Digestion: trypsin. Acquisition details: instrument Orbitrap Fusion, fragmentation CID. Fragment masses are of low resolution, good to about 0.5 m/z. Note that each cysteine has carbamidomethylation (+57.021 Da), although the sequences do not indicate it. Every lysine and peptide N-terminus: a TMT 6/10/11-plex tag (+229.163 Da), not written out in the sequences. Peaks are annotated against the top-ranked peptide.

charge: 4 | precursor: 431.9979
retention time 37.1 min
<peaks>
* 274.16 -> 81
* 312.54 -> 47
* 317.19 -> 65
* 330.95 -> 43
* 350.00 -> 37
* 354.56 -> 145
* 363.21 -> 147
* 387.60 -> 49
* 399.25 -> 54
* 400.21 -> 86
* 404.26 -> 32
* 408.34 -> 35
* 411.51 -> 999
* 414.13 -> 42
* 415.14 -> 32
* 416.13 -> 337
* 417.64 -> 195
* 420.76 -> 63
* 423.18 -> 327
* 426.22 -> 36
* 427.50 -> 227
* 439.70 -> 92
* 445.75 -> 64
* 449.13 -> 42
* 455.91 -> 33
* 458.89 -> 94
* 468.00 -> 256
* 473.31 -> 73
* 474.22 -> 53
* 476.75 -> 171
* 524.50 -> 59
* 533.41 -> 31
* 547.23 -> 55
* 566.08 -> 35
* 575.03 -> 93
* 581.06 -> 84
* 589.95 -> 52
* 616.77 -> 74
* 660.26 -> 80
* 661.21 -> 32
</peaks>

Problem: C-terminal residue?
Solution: Arginine, written R.

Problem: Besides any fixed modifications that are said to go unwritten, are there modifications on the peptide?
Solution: Yes, it has oxidation on M3.

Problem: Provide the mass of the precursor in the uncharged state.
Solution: It is 1723.962 Da, since (m/z − 1.00728) × 4 gives that value.

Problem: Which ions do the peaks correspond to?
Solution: y3 (363.21); y7^2 (408.34); y8^2 (476.75); y9^2 (533.41); y10^2 (589.95); b2 (400.21); b3 (547.23); b4 (660.26); b6^2 (455.91); b8^2 (575.03); parent-H2O^4 (427.50); b4 iso1 (661.21)

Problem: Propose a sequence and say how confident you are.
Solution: AVM(+15.99)LLHTHTITSR
Confidence: 90%
Next best: AVFNETKNSTR (5%)
The evidence is split between these peptides.